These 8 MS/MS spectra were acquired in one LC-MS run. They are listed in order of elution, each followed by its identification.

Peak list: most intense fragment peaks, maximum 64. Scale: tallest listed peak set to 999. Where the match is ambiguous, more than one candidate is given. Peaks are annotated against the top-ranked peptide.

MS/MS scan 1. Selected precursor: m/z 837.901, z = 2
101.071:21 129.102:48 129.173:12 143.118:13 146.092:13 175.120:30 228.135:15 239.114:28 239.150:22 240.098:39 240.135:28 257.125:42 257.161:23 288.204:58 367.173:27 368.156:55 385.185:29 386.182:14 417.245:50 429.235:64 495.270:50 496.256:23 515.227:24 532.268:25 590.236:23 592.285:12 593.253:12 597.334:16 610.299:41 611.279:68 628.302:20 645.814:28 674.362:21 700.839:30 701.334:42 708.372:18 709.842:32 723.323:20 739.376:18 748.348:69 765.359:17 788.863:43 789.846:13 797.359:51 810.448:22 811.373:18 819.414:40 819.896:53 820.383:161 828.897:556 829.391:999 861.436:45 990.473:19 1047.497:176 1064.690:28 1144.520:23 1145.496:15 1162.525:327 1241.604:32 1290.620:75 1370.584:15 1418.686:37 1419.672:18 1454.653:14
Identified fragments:
* 175.120 = y1 +R
* 288.204 = y2 +L
* 417.245 = y3 +E
* 532.268 = y4 +D
* 748.348 = y6 +SE
* 861.436 = y7 +I
* 990.473 = y8 +E
* 1047.497 = y9 +G
* 1162.525 = y10 +N[+0.9840]
* 1290.620 = y11 +K
* 645.814 = y11^2+
* 1418.686 = y12 +Q
* 709.842 = y12^2+
* 257.125 = b2 +QQ
* 385.185 = b3 +Q
* 628.302 = b5 +KN[+0.9840]
* 1144.520 = y10-H2O
* 1145.496 = y10-NH3
* 700.839 = y12-H2O^2+
* 701.334 = y12-NH3^2+
* 765.359 = y13-NH3^2+
* 239.114 = b2-H2O
* 240.098 = b2-NH3
* 367.173 = b3-H2O
* 368.156 = b3-NH3
* 495.270 = b4-H2O
* 496.256 = b4-NH3
* 610.299 = b5-H2O
* 611.279 = b5-NH3
* 1370.584 = b12-NH3
* 101.071 = a1
* 828.897 = parent-H2O^2+
* 829.391 = parent-NH3^2+
* 257.161 = int. QK
Peptide matches:
  QQQKN[+0.9840]GEISEDELR, probability 99%

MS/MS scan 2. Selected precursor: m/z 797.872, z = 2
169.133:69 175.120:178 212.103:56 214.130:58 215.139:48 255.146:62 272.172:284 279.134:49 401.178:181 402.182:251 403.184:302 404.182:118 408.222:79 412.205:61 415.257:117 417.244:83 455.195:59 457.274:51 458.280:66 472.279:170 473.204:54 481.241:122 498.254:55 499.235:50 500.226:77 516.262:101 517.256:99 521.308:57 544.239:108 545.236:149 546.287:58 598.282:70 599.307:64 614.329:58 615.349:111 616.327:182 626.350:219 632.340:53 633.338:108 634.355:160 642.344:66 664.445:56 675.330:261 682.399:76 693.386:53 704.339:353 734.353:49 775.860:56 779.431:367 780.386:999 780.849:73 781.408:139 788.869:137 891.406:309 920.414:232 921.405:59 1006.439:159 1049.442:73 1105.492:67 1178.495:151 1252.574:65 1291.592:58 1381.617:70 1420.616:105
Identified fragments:
* 175.120 = y1 +R
* 417.244 = y3 +IE
* 546.287 = y4 +E
* 675.330 = y5 +E
* 891.406 = y7 +TD
* 1006.439 = y8 +D
* 1105.492 = y9 +V
* 1252.574 = y10 +F
* 1381.617 = y11 +E
* 214.130 = b2 +GR
* 704.339 = b6
* 920.414 = b8 +TD
* 1049.442 = b9 +E
* 1178.495 = b10 +E
* 1291.592 = b11 +I
* 1420.616 = b12 +E
* 544.239 = y9-H2O^2+
* 788.869 = parent-H2O^2+
Peptide matches:
  GREFVDTDEEIER, probability 99%

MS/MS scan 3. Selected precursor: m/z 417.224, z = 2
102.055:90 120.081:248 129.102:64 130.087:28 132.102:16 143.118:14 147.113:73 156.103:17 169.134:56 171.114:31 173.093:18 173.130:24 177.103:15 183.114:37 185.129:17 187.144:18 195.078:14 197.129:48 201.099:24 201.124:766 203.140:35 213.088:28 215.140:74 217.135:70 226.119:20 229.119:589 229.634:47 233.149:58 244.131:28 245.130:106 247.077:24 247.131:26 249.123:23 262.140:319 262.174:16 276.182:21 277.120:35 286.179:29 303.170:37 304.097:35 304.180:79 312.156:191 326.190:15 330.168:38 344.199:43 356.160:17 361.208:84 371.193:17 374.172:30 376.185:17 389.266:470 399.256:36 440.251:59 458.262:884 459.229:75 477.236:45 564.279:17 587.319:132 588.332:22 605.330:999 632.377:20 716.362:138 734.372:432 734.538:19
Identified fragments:
* 147.113 = y1 +K
* 262.140 = y2 +D
* 361.208 = y3 +V
* 458.262 = y4 +P
* 229.634 = y4^2+
* 605.330 = y5 +F
* 303.170 = y5^2+
* 734.372 = y6 +E
* 229.119 = b2 +VE
* 376.185 = b3 +F
* 129.102 = y1-H2O
* 130.087 = y1-NH3
* 244.131 = y2-H2O
* 440.251 = y4-H2O
* 587.319 = y5-H2O
* 716.362 = y6-H2O
* 201.124 = a2
* 169.134 = int. PV-CO
* 197.129 = int. PV
* 217.135 = int. FP-CO
* 245.130 = int. FP
* 249.123 = int. EF-CO
* 277.120 = int. EF
* 312.156 = int. PVD
* 344.199 = int. FPV
* 356.160 = int. EFP-H2O
* 374.172 = int. EFP
* 102.055 = immonium E
* 120.081 = immonium F
Peptide matches:
  VEFPVDK, probability 99%

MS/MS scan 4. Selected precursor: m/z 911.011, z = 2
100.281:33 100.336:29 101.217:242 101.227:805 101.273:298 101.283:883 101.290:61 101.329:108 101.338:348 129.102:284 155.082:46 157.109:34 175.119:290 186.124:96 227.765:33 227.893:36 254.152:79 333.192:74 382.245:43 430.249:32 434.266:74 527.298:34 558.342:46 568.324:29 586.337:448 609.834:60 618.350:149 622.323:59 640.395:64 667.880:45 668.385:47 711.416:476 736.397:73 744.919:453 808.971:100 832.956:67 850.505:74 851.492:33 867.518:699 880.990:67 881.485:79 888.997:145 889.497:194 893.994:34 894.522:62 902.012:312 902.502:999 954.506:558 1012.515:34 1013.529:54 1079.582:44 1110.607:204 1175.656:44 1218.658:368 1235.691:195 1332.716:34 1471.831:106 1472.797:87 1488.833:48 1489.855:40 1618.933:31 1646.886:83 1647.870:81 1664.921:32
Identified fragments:
* 175.119 = y1 +R
* 711.416 = y6
* 867.518 = y7 +R
* 1235.691 = y11
* 618.350 = y11^2+
* 667.880 = y12^2+ +V
* 1488.833 = y14 +PG
* 744.919 = y14^2+
* 808.971 = y15^2+ +K
* 333.192 = b3 +FGK
* 430.249 = b4 +P
* 586.337 = b6 +GV
* 954.506 = b10
* 1110.607 = b11 +R
* 157.109 = y1-H2O
* 1218.658 = y11-NH3
* 609.834 = y11-NH3^2+
* 568.324 = b6-H2O
* 558.342 = a6
* 902.012 = parent-H2O^2+
* 902.502 = parent-NH3^2+
* 155.082 = int. PG
* 186.124 = int. GK
* 254.152 = int. PGV
* 382.245 = int. KPGV
* 668.385 = y12^2+ iso1
Peptide matches:
  FGKPGVPGVDRPPTQLR, probability 99%

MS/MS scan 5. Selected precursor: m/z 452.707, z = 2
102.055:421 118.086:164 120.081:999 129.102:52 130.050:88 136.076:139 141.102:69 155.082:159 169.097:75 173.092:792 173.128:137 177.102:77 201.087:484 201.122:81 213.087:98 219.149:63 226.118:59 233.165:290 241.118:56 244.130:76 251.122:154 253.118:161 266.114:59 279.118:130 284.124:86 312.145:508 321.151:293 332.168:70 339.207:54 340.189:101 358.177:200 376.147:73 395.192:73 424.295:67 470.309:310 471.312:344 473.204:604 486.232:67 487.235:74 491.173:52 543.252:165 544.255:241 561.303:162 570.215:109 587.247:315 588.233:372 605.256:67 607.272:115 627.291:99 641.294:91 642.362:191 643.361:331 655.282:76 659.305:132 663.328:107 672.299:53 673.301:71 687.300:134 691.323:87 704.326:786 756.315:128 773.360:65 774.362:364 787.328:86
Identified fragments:
* 118.086 = y1 +V
* 607.272 = y5
* 704.326 = y6 +P
* 201.087 = b2 +AE
* 395.192 = b4 +PP
* 787.328 = b7 +YDN
* 687.300 = y6-NH3
* 173.092 = a2
* 358.177 = int. PPY
* 473.204 = int. PPYD
* 587.247 = int. PPYDN
* 102.055 = immonium E
* 136.076 = immonium Y
Peptide matches:
  AEPPYDNV, probability 95%

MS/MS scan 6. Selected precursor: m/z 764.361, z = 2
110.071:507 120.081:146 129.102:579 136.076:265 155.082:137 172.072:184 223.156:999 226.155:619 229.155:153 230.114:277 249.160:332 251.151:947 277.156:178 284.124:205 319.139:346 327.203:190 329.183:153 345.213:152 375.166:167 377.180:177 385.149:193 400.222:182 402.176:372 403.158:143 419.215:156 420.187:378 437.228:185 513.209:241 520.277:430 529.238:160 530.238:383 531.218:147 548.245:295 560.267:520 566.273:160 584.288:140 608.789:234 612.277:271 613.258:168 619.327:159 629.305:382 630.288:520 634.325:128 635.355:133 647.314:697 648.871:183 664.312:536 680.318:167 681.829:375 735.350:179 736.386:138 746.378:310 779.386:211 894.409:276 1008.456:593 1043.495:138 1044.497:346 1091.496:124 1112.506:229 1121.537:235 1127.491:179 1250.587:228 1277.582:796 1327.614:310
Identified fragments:
* 520.277 = y4
* 634.325 = y5 +N
* 1091.496 = y9
* 1277.582 = y10 +W
* 251.151 = b2 +HI
* 437.228 = b3 +W
* 566.273 = b4 +E
* 680.318 = b5 +N
* 779.386 = b6 +V
* 894.409 = b7 +D
* 1008.456 = b8 +N
* 681.829 = b11^2+ +PKE
* 630.288 = y10-H2O^2+
* 419.215 = b3-H2O
* 608.789 = b10-NH3^2+
* 223.156 = a2
* 529.238 = int. WENV
* 110.071 = immonium H
* 120.081 = immonium F
Peptide matches:
  HIWENVDNPKEF, probability 90%

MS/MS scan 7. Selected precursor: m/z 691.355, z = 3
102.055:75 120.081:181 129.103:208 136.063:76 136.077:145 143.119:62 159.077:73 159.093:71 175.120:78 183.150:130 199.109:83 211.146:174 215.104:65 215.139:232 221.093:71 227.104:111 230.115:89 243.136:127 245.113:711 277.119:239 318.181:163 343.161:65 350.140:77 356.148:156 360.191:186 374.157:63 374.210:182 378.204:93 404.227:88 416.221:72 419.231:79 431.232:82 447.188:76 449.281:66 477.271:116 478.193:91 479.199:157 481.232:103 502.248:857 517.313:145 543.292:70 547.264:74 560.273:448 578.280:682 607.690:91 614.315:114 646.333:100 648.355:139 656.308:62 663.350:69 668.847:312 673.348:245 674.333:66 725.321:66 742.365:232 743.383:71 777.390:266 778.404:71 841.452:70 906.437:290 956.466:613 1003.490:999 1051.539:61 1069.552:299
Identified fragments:
* 175.120 = y1 +R
* 404.227 = y3 +QT
* 517.313 = y4 +I
* 648.355 = y5 +M
* 777.390 = y6 +E
* 906.437 = y7 +E
* 1003.490 = y8 +P
* 502.248 = y8^2+
* 614.315 = b6
* 742.365 = b7 +Q
* 841.452 = b8 +V
* 956.466 = b9 +D
* 1069.552 = b10 +I
* 1051.539 = b10-H2O
* 343.161 = int. QVD
* 356.148 = int. PEE
* 102.055 = immonium E
Peptide matches:
  KAVEN[+0.9840]AQVDIPEEMIQTR, probability 85%
  another sequence or form, probability 15%

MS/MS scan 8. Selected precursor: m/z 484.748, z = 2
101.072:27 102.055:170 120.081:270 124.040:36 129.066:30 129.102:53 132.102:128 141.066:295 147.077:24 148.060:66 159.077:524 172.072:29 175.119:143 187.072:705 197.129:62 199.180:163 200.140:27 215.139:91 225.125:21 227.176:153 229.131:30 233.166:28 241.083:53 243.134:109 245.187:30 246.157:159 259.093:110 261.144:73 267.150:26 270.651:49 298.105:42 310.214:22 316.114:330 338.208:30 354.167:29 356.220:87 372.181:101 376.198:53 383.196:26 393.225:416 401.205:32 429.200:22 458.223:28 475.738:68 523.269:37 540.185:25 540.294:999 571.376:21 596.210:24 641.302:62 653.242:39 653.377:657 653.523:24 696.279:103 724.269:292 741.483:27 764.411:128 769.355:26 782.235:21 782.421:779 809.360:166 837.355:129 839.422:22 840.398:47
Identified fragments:
* 175.119 = y1 +R
* 246.157 = y2 +A
* 393.225 = y3 +F
* 540.294 = y4 +F
* 270.651 = y4^2+
* 653.377 = y5 +L
* 782.421 = y6 +E
* 187.072 = b2 +GE
* 316.114 = b3 +E
* 429.200 = b4 +L
* 229.131 = y2-NH3
* 376.198 = y3-NH3
* 523.269 = y4-NH3
* 764.411 = y6-H2O
* 298.105 = b3-H2O
* 159.077 = a2
* 401.205 = a4
* 475.738 = parent-H2O^2+
* 215.139 = int. EL-CO
* 225.125 = int. EL-H2O
* 241.083 = int. EE-H2O
* 243.134 = int. EL
* 259.093 = int. EE
* 102.055 = immonium E
* 120.081 = immonium F
Peptide matches:
  GEELFFAR, probability 99%

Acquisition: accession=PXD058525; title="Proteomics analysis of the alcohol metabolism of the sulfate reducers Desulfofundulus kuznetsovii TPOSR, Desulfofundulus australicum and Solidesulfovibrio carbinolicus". The protease here was trypsin. The instrument was Orbitrap Exploris 480, and the fragmentation method was HCD.